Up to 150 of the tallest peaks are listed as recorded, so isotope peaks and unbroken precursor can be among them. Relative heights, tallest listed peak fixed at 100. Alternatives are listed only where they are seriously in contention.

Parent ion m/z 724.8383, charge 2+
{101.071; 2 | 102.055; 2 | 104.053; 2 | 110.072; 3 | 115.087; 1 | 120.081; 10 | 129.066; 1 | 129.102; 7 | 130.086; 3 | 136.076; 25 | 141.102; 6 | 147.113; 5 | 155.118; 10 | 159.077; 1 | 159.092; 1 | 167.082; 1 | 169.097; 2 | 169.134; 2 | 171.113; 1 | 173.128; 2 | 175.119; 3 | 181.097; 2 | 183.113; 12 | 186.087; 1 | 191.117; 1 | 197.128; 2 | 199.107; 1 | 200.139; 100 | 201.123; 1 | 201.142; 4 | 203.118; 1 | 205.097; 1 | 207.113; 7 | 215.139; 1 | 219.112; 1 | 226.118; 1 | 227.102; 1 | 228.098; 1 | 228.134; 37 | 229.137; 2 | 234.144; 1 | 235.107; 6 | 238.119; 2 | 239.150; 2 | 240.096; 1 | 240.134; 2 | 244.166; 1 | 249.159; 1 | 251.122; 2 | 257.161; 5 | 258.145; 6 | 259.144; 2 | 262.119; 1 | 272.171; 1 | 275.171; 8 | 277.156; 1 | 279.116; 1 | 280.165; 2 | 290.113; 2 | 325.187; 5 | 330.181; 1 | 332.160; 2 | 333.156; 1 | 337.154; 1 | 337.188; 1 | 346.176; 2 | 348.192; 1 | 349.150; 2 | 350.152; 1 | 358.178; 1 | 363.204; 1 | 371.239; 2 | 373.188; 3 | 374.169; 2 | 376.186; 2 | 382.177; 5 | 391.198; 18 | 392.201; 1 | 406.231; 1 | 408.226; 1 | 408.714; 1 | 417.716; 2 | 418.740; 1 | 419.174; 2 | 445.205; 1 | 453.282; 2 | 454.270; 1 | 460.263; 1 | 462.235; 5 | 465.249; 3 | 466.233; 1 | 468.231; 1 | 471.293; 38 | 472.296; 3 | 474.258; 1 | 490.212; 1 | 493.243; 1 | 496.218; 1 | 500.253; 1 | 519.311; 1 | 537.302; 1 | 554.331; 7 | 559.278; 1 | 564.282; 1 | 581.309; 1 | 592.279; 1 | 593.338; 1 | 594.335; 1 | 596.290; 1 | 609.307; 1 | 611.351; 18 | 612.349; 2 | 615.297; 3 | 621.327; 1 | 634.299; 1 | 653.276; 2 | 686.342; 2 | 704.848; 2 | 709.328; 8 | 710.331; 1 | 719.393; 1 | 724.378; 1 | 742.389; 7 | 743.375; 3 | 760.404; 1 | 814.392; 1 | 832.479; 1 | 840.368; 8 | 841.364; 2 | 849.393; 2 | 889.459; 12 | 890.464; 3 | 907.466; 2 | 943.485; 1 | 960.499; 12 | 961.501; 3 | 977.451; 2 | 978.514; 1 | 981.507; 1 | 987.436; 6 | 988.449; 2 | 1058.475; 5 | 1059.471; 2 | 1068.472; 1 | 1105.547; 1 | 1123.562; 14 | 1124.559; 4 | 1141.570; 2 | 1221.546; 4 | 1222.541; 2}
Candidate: NIYAFMGT[Phospho]PVQK
Match probability: 0.99
Modifications: phosphorylation on T8
Molecular formula: C63H98N15O20PS
Cleavages seen: 8 of 11
From protein: Proliferation marker protein Ki-67 (MKI67, P46013)
Location: 1550-1561
Taxon: Homo sapiens
Assignments: Q immonium = 101.071, M immonium = 104.053, F immonium = 120.081, y1-H2O = 129.102, y1-NH3 = 130.086, Y immonium = 136.076, y1 = 147.113, int. PV-CO = 169.134, int. AF-CO = 191.117, int. PV = 197.128, a2 = 200.139, a2 iso1 = 201.142, int. YA-CO = 207.113, int. AF = 219.112, b2 = 228.134, b2 iso1 = 229.137, int. YA = 235.107, int. IY-CO = 249.159, int. FM-CO = 251.122, y2-H2O = 257.161, y2-NH3 = 258.145, y2 = 275.171, int. IY = 277.156, int. FM = 279.116, int. PVQ = 325.187, int. IYA = 348.192, int. AFM = 350.152, a3 = 363.204, b3-H2O = 373.188, b3-NH3 = 374.169, int. YAF = 382.177, b3 = 391.198, b3 iso1 = 392.201, b4-NH3 = 445.205, y4-H2O = 453.282, y4-NH3 = 454.270, b4 = 462.235, y4 = 471.293, y4 iso1 = 472.296, y5-H3PO4 = 554.331, a5 = 581.309, b5-NH3 = 592.279, b5 = 609.307, y6-H3PO4 = 611.351, y6-H3PO4 iso1 = 612.349, y5-H2O = 634.299, y6 = 709.328, y6 iso1 = 710.331, y7-H3PO4 = 742.389, y7 = 840.368, y7 iso1 = 841.364, y8-H3PO4 = 889.459, y8-H3PO4 iso1 = 890.464, y9-H3PO4 = 960.499, y9-H3PO4 iso1 = 961.501, b9-H3PO4 = 977.451, y8 = 987.436, y9 = 1058.475, y9 iso1 = 1059.471, y10-H3PO4 = 1123.562, y10-H3PO4 iso1 = 1124.559, y10 = 1221.546, y10 iso1 = 1222.541

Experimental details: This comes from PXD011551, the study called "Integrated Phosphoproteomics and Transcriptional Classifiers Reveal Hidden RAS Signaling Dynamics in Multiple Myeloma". Sampled organism(s): Homo sapiens. Sample conditions: health: multiple myeloma; strain: MM.1S; extract: phosphopeptide enrichment (Fe3+-IMAC). Protease for the digest: trypsin. Instrument used: Q Exactive Plus. Fragmentation used: HCD.